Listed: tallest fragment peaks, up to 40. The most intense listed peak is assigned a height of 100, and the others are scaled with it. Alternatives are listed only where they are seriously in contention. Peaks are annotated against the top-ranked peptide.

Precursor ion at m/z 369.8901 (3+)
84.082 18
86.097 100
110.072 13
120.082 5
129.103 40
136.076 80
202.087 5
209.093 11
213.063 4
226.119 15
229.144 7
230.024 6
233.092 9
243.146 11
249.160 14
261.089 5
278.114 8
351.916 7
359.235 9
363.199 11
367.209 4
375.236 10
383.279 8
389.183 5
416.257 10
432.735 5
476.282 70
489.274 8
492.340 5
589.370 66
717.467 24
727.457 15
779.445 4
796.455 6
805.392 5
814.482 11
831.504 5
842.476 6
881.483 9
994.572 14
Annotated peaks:
m/z 84.082: imm K-NH3
m/z 86.097: imm L/I
m/z 136.076: imm Y
m/z 243.146: NK internal
m/z 249.160: a2
m/z 278.114: YN internal
m/z 359.235: y6²⁺
m/z 363.199: a3
m/z 375.236: y3
m/z 416.257: y7²⁺
m/z 476.282: y4
m/z 489.274: y8-NH3²⁺
m/z 589.370: y5
m/z 717.467: y6
m/z 814.482: y7-NH3
m/z 831.504: y7
m/z 994.572: y8
Suggested sequence: LYNKITSRL (99%)
Formula: C50H86N14O14
Matched intensity: 70%
Bonds covered: 6 of 8
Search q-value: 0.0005
Taxon: Homo sapiens
Stretches of unproven order: S7-L9

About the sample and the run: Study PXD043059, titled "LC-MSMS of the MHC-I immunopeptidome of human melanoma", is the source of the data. In terms of species, the sample is from Homo sapiens. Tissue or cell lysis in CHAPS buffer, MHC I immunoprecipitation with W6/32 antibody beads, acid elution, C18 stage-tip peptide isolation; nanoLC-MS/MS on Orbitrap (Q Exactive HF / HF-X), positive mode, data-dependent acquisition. Experimental condition: extract: MHC class I immunoprecipitated peptides. These are peptides measured without any protease digest.